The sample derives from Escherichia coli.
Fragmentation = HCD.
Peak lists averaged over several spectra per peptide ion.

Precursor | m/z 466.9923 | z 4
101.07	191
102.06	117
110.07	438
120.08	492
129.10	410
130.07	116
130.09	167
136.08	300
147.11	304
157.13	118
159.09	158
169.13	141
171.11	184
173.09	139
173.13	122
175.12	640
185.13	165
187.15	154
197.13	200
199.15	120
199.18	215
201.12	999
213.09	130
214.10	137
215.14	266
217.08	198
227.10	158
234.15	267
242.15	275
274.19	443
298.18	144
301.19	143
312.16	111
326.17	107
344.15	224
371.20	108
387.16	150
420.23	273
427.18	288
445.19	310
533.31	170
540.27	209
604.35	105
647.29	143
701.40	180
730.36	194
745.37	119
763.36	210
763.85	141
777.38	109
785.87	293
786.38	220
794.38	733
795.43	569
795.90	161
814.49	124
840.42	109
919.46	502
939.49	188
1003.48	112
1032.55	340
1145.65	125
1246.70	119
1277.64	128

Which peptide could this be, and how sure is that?
M(ox)KDIDTLISNNALWSK, 99%

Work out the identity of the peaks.
795.43: y14^2 | 919.46: y8 | 129.10: y1-H2O | 1032.55: y9 | 445.19: int. DIDT | 147.11: y1 | 420.23: y3 | 234.15: y2 | 344.15: int. DID | 533.31: y4 | 130.09: y1-NH3 | 159.09: Imm-W | 387.16: int. SNNA | 1145.65: y10 | 1246.70: y11 | 604.35: y5

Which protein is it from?
Carbonic anhydrase 2 (can, P61517), residues 1 to 16.